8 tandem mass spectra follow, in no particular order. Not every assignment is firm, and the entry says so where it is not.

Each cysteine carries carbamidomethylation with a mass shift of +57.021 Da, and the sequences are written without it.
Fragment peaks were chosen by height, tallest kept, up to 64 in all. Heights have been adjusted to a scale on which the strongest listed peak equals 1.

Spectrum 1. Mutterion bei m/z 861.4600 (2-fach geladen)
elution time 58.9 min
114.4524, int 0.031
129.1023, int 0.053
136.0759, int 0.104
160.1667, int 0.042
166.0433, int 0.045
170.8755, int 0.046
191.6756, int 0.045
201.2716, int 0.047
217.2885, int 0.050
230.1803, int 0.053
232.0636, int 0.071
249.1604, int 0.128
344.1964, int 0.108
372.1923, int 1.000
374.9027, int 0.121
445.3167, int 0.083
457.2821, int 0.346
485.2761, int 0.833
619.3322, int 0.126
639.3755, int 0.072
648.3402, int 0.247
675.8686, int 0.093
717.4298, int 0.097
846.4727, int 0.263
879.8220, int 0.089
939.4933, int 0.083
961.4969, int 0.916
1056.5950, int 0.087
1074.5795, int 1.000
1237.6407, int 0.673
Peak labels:
| m/z | ion |
|---|---|
| 445.32 | y4 |
| 717.43 | y7 |
| 846.47 | y8 |
| 961.50 | y9 |
| 1074.58 | y10 |
| 1237.64 | y11 |
| 619.33 | y11++ |
| 675.87 | y12++ |
| 372.19 | b3 |
| 485.28 | b4 |
| 648.34 | b5 |
| 129.10 | y1-H2O |
| 344.20 | a3 |
| 457.28 | a4 |
| 136.08 | imm Y |
Candidate: (pyro)-QFLLYLDESNALGKK (firm, 99%)
From protein: General transcription factor IIH subunit 5 (GTF2H5, Q6ZYL4)
Location: 18-32
Taxon: Homo sapiens
Observed mass: 1720.905 Da

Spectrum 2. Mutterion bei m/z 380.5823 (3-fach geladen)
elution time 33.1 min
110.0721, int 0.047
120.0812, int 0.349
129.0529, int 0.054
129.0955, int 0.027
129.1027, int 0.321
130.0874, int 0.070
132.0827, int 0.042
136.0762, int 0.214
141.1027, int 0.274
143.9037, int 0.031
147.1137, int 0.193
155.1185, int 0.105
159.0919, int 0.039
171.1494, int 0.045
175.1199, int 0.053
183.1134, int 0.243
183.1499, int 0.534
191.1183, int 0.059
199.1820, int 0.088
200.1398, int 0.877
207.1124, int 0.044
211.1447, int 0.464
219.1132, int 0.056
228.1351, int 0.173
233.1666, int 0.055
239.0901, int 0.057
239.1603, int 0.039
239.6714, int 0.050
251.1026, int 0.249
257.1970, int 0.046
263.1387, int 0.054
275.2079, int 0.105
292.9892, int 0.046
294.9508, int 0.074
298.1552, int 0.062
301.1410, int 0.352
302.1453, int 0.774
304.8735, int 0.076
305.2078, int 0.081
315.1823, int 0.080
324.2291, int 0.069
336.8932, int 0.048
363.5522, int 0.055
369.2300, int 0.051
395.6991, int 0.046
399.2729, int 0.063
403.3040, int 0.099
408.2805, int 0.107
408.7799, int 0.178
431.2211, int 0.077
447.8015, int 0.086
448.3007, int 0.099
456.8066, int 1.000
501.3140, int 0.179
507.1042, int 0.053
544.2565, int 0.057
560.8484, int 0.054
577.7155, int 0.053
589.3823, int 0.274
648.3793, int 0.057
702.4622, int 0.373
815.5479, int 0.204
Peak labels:
| m/z | ion |
|---|---|
| 147.11 | y1 |
| 275.21 | y2 |
| 403.30 | y3 |
| 589.38 | y4 |
| 702.46 | y5 |
| 815.55 | y6 |
| 408.28 | y6++ |
| 456.81 | y7++ |
| 304.87 | y7+++ |
| 228.14 | b2 |
| 129.10 | y1-H2O |
| 130.09 | y1-NH3 |
| 257.20 | y2-H2O |
| 448.30 | y7-NH3++ |
| 200.14 | a2 |
| 324.23 | internal-LPL |
| 159.09 | imm W |
| 305.21 | y7+++ isotope |
Candidate: NLPLIWKKK (firm, 99%)
From protein: Cellular communication network factor 6 (CCN6, O95389)
Location: 200-208
Taxon: Homo sapiens
Observed mass: 1138.725 Da

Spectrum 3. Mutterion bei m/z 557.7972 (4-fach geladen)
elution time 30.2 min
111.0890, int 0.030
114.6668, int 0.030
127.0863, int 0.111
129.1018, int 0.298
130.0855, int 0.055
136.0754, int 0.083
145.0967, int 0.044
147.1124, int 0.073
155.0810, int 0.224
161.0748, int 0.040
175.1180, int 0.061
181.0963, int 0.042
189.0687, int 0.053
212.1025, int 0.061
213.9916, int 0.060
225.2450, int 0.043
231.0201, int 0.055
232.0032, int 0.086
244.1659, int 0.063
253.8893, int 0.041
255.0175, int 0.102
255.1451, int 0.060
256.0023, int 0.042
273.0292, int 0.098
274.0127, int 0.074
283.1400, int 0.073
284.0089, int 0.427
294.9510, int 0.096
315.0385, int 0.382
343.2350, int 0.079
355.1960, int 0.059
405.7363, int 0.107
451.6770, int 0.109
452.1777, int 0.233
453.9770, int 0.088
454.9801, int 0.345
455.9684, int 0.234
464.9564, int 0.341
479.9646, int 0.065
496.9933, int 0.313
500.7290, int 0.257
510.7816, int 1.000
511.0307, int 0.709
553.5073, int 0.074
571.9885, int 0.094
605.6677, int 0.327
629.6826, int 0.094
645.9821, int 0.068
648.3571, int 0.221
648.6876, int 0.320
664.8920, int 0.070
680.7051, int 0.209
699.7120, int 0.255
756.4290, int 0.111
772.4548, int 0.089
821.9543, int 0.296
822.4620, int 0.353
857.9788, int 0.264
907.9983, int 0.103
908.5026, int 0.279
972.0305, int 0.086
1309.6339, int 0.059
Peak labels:
| m/z | ion |
|---|---|
| 147.11 | y1 |
| 343.24 | y3 |
| 772.45 | y7 |
| 664.89 | y12++ |
| 821.95 | y16++ |
| 571.99 | y17+++ |
| 908.00 | y18++ |
| 605.67 | y18+++ |
| 972.03 | y20++ |
| 648.36 | y20+++ |
| 680.71 | y21+++ |
| 510.78 | y21++++ |
| 699.71 | y22+++ |
| 189.07 | b2 |
| 129.10 | y1-H2O |
| 130.09 | y1-NH3 |
| 756.43 | y14-NH3++ |
| 161.07 | a2 |
| 212.10 | internal-GPG |
| 283.14 | internal-GPGA |
| 511.03 | y21++++ isotope |
| 648.69 | y20+++ isotope |
| 822.46 | y16++ isotope |
Candidate: MGPGATAGGAEKSNVKIQSTPVK (good, 90%)
From protein: Ras-related protein Rab-1A (RAB1A, P62820)
Location: 176-198
Taxon: Homo sapiens
Observed mass: 2227.160 Da

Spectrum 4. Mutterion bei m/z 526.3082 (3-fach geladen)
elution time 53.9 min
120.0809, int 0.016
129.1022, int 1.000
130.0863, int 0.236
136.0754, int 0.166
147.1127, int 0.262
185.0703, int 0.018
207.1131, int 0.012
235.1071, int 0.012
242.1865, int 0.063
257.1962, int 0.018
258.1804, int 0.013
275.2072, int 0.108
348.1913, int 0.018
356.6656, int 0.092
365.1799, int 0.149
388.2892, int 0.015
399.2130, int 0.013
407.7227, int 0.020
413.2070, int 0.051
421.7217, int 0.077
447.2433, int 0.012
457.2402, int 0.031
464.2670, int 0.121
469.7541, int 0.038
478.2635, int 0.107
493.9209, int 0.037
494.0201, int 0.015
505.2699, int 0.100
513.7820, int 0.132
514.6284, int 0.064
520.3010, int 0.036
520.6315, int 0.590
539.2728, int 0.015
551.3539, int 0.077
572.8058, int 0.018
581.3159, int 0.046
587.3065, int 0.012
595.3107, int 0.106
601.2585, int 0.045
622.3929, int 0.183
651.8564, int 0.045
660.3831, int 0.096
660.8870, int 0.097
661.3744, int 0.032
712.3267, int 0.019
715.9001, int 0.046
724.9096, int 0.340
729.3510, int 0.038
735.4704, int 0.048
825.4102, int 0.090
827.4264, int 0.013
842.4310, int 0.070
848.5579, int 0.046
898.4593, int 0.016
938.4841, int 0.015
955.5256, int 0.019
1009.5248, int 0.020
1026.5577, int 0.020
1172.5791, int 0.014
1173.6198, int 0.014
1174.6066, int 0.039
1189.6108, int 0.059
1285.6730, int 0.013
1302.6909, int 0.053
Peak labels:
| m/z | ion |
|---|---|
| 147.11 | y1 |
| 275.21 | y2 |
| 388.29 | y3 |
| 551.35 | y4 |
| 622.39 | y5 |
| 735.47 | y6 |
| 848.56 | y7 |
| 660.38 | y11++ |
| 724.91 | y12++ |
| 729.35 | b6 |
| 365.18 | b6++ |
| 842.43 | b7 |
| 421.72 | b7++ |
| 955.53 | b8 |
| 478.26 | b8++ |
| 1026.56 | b9 |
| 513.78 | b9++ |
| 1189.61 | b10 |
| 595.31 | b10++ |
| 1302.69 | b11 |
| 651.86 | b11++ |
| 715.90 | b12++ |
| 129.10 | y1-H2O |
| 130.09 | y1-NH3 |
| 257.20 | y2-H2O |
| 258.18 | y2-NH3 |
| 712.33 | b6-NH3 |
| 356.67 | b6-NH3++ |
| 825.41 | b7-NH3 |
| 413.21 | b7-NH3++ |
| 938.48 | b8-NH3 |
| 469.75 | b8-NH3++ |
| 1009.52 | b9-NH3 |
| 505.27 | b9-NH3++ |
| 1172.58 | b10-NH3 |
| 1285.67 | b11-NH3 |
| 520.30 | p-H2O+++ |
| 520.63 | p-NH3+++ |
| 207.11 | internal-AY-CO |
| 235.11 | internal-AY |
| 242.19 | internal-LK |
| 348.19 | internal-IAY |
| 136.08 | imm Y |
| 660.89 | y11++ isotope |
Candidate: KEERADLIAYLKK (firm, 99%)
From protein: Cytochrome c (CYCS, P99999)
Location: 89-101
Taxon: Homo sapiens
Observed mass: 1575.903 Da

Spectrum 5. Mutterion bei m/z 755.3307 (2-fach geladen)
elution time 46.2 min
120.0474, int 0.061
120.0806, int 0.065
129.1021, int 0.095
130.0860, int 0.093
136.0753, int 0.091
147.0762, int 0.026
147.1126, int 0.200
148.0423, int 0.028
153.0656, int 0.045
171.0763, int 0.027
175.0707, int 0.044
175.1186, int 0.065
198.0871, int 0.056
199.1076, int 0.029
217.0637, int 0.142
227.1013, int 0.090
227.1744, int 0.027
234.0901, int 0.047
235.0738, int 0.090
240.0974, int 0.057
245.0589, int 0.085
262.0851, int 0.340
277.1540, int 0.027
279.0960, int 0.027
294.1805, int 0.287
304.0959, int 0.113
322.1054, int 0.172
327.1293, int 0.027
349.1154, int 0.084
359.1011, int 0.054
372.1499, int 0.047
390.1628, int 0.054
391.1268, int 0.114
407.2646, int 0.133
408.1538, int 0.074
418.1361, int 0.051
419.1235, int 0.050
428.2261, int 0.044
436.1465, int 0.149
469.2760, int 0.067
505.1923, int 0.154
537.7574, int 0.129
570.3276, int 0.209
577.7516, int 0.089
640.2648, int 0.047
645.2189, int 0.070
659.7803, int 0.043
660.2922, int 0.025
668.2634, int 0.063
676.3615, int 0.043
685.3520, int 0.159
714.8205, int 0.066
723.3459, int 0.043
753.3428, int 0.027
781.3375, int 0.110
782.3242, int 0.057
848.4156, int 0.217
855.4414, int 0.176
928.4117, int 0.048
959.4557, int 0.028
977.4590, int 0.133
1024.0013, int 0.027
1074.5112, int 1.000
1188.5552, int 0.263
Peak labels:
| m/z | ion |
|---|---|
| 147.11 | y1 |
| 294.18 | y2 |
| 407.26 | y3 |
| 570.33 | y4 |
| 685.35 | y5 |
| 848.42 | y6 |
| 977.46 | y7 |
| 1074.51 | y8 |
| 537.76 | y8++ |
| 1188.56 | y9 |
| 175.07 | b2 |
| 322.11 | b3 |
| 436.15 | b4 |
| 129.10 | y1-H2O |
| 130.09 | y1-NH3 |
| 277.15 | y2-NH3 |
| 959.46 | y7-H2O |
| 659.78 | y10-NH3++ |
| 304.10 | b3-H2O |
| 372.15 | b4-CH4SO |
| 418.14 | b4-H2O |
| 419.12 | b4-NH3 |
| 645.22 | b6-NH3 |
| 147.08 | a2 |
| 408.15 | a4 |
| 199.11 | internal-PE-CO |
| 217.06 | internal-SM(ox)-H2O |
| 227.10 | internal-PE |
| 234.09 | internal-M(ox)N-CO |
| 235.07 | internal-SM(ox) |
| 262.09 | internal-M(ox)N |
| 279.10 | internal-YD |
| 349.12 | internal-SM(ox)N |
| 390.16 | internal-PEY |
| 505.19 | internal-PEYD |
| 781.34 | internal-PEYDYL |
| 120.08 | imm F |
| 136.08 | imm Y |
Candidate: SSM(ox)NPEYDYLFK (firm, 99%)
From protein: Ras-related protein Rab-1A (RAB1A, P62820)
Location: 2-13
Taxon: Homo sapiens
Observed mass: 1508.647 Da

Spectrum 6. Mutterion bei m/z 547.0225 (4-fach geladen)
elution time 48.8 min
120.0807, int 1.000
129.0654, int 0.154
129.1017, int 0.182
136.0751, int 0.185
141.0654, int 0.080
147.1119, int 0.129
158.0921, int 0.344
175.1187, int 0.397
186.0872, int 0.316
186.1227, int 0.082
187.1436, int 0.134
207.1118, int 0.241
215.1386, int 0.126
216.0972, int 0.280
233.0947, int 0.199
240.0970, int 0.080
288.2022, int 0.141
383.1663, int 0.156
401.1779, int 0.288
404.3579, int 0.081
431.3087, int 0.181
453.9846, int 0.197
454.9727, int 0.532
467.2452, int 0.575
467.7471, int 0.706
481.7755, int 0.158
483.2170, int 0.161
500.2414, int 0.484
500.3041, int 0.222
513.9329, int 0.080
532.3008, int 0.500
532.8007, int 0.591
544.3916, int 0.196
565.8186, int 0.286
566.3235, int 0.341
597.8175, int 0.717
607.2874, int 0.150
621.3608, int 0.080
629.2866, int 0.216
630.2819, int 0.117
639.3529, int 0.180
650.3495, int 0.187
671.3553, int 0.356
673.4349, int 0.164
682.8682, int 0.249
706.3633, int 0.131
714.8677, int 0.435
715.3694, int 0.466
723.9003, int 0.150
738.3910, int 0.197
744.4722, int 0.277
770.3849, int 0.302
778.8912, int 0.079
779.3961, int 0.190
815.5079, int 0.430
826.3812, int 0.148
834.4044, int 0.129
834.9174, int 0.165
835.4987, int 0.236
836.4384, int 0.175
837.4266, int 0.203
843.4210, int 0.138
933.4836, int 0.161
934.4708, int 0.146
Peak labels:
| m/z | ion |
|---|---|
| 175.12 | y1 |
| 431.31 | y3 |
| 544.39 | y4 |
| 673.43 | y5 |
| 744.47 | y6 |
| 815.51 | y7 |
| 481.78 | y8++ |
| 532.30 | y9++ |
| 597.82 | y10++ |
| 671.36 | y11++ |
| 714.87 | y12++ |
| 778.89 | y13++ |
| 843.42 | y14++ |
| 186.09 | b2 |
| 401.18 | b4 |
| 500.24 | b5 |
| 629.29 | b6 |
| 500.30 | y9-CH4SO++ |
| 565.82 | y10-CH4SO++ |
| 639.35 | y11-CH4SO++ |
| 682.87 | y12-CH4SO++ |
| 706.36 | y12-NH3++ |
| 770.38 | y13-NH3++ |
| 383.17 | b4-H2O |
| 483.22 | b5-NH3 |
| 158.09 | a2 |
| 216.10 | internal-TN |
| 233.09 | internal-MT |
| 120.08 | imm F |
| 532.80 | y9++ isotope |
| 566.32 | y10-CH4SO++ isotope |
| 715.37 | y12++ isotope |
Candidate: NATNVEQSFMTM(ox)AAEIKKR (firm, 99%)
From protein: Ras-related protein Rab-1A (RAB1A, P62820)
Location: 157-175
Taxon: Homo sapiens
Observed mass: 2184.061 Da

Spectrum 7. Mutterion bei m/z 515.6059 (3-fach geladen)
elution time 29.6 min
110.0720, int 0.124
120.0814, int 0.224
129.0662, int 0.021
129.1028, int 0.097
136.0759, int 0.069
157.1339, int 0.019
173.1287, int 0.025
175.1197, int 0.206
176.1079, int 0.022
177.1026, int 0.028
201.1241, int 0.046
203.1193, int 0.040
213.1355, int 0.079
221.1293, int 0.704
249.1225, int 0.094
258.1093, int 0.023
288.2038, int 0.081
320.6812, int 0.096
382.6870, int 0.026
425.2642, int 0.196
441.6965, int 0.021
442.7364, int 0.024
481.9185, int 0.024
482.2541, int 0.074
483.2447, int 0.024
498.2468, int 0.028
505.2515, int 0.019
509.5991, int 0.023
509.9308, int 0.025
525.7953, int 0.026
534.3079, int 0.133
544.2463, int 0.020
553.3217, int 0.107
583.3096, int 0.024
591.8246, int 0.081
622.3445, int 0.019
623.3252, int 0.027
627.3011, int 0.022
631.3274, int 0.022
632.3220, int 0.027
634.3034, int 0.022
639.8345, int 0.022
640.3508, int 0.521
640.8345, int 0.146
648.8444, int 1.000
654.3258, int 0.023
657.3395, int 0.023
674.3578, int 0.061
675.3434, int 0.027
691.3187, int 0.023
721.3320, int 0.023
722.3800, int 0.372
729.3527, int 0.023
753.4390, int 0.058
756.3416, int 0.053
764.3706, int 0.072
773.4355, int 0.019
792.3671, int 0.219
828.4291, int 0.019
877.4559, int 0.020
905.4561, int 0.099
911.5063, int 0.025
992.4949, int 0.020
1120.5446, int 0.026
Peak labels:
| m/z | ion |
|---|---|
| 175.12 | y1 |
| 288.20 | y2 |
| 425.26 | y3 |
| 213.14 | y3++ |
| 553.32 | y4 |
| 640.35 | y5 |
| 320.68 | y5++ |
| 753.44 | y6 |
| 911.51 | y8 |
| 534.31 | y9++ |
| 591.82 | y10++ |
| 648.84 | y11++ |
| 722.38 | y12++ |
| 481.92 | y12+++ |
| 249.12 | b2 |
| 634.30 | b5 |
| 721.33 | b6 |
| 792.37 | b7 |
| 905.46 | b8 |
| 992.49 | b9 |
| 1120.54 | b10 |
| 622.34 | y5-H2O |
| 623.33 | y5-NH3 |
| 525.80 | y9-NH3++ |
| 583.31 | y10-NH3++ |
| 639.83 | y11-H2O++ |
| 221.13 | a2 |
| 764.37 | a7 |
| 877.46 | a8 |
| 509.60 | p-H2O+++ |
| 509.93 | p-NH3+++ |
| 173.13 | internal-IS-CO |
| 201.12 | internal-IS |
| 110.07 | imm H |
| 120.08 | imm F |
Candidate: TFNDRSAISQHLR (firm, 99%)
From protein: Neurotrophin receptor-interacting factor homolog (ZNF274, Q96GC6)
Location: 571-583
Taxon: Homo sapiens
Observed mass: 1543.796 Da

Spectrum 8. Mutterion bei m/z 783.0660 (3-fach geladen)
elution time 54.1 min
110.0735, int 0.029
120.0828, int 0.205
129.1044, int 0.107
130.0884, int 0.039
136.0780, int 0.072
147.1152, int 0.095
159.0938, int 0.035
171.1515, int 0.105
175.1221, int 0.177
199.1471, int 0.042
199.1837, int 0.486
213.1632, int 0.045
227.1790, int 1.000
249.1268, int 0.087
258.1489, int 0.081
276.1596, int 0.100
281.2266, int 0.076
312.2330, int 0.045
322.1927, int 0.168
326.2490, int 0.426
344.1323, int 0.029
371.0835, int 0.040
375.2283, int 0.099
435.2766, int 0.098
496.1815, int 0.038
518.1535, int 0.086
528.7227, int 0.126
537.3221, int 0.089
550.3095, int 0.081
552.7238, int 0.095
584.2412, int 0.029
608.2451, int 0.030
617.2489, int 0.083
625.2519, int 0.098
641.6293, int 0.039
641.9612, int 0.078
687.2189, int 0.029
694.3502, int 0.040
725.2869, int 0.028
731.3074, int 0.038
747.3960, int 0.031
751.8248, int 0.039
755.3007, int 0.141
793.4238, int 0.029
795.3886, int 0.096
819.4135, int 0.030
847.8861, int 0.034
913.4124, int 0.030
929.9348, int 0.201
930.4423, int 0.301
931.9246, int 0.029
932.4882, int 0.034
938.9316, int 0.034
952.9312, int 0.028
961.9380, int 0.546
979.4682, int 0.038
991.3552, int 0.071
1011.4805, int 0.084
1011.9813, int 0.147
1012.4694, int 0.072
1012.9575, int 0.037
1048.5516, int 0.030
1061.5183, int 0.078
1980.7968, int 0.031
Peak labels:
| m/z | ion |
|---|---|
| 147.12 | y1 |
| 276.16 | y2 |
| 375.23 | y3 |
| 1011.48 | y17++ |
| 227.18 | b2 |
| 326.25 | b3 |
| 129.10 | y1-H2O |
| 130.09 | y1-NH3 |
| 258.15 | y2-H2O |
| 932.49 | y8-NH3 |
| 199.18 | a2 |
| 171.15 | internal-VV-CO |
| 199.15 | internal-VV |
| 213.16 | internal-LV |
| 249.13 | internal-FT |
| 312.23 | internal-LVV |
| 110.07 | imm H |
| 120.08 | imm F |
| 159.09 | imm W |
| 1011.98 | y17++ isotope |
Candidate: LLVVPM(ox)DGSHWFTMRSVVEK (fair, 70%); or LLVVPMDGSHWFTM(ox)RSVVEK (speculative, 20%)
Same sequence; the site is what is uncertain.
From protein: UDP-glucuronosyltransferase 1A9 (UGT1A9, O60656)
Location: 28-47
Taxon: Homo sapiens
Observed mass: 2346.176 Da

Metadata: Biological source: Homo sapiens. Protease used: trypsin. Peptide fragmentation: HCD.